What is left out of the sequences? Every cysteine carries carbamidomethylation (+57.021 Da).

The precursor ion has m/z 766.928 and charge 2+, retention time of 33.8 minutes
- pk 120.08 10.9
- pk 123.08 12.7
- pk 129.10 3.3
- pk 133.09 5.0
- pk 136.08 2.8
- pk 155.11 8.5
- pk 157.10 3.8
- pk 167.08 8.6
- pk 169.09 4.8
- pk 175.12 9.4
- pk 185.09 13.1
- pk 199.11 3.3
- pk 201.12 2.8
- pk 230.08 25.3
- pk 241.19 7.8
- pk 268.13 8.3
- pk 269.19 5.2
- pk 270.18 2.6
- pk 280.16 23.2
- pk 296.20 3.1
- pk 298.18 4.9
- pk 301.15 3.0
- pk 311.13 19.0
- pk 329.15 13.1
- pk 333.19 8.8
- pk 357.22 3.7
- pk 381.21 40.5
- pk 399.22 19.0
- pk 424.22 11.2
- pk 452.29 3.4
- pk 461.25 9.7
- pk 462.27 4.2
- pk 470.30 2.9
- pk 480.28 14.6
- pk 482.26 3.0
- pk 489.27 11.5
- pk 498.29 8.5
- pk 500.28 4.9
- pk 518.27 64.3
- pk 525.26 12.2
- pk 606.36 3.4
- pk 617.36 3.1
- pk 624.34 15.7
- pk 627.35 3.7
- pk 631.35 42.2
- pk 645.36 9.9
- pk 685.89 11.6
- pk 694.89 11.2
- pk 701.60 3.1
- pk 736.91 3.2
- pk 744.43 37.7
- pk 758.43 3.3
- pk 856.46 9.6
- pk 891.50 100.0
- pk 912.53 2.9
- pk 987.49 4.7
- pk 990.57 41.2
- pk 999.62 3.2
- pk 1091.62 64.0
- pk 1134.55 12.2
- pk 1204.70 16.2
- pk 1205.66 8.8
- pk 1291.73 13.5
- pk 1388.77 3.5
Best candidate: [Carbamyl]-TPSLTVFLLGQSAR - very high
Molecular formula: C68H113N19O21; Monoisotopic mass: 1531.8358 Da; Intensity explained: 72%; Bonds covered: 12 of 13; Protein's organism: Homo sapiens; Precursor neutral mass: 1531.841 Da; Residues whose order the peaks leave open: S12-A13
Fragment matches: 175.12 -> y1 | 333.19 -> y3 | 461.25 -> y4 | 518.27 -> y5 | 631.35 -> y6 | 744.43 -> y7 | 891.50 -> y8 | 990.57 -> y9 | 1091.62 -> y10 | 1204.70 -> y11 | 1291.73 -> y12 | 1388.77 -> y13 | 694.89 -> y13^2 | 329.15 -> b3 | 685.89 -> y13-18^2 | 311.13 -> b3-18 | 424.22 -> b4-18 | 525.26 -> b5-18 | 624.34 -> b6-18 | 301.15 -> a3 | 157.10 -> int PS-28 | 167.08 -> int PS-18 | 185.09 -> int PS | 201.12 -> int SL | 280.16 -> int PSL-18 | 298.18 -> int PSL | 399.22 -> int PSLT | 498.29 -> int PSLTV | 645.36 -> int PSLTVF | 120.08 -> immonium F

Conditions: In terms of species, the sample is from Homo sapiens. Conditions of this sample: run type: fraction series; strain: HEK293; material: cells; fraction: 08. Digestion of the proteins employed trypsin. Precursors were fragmented using HCD.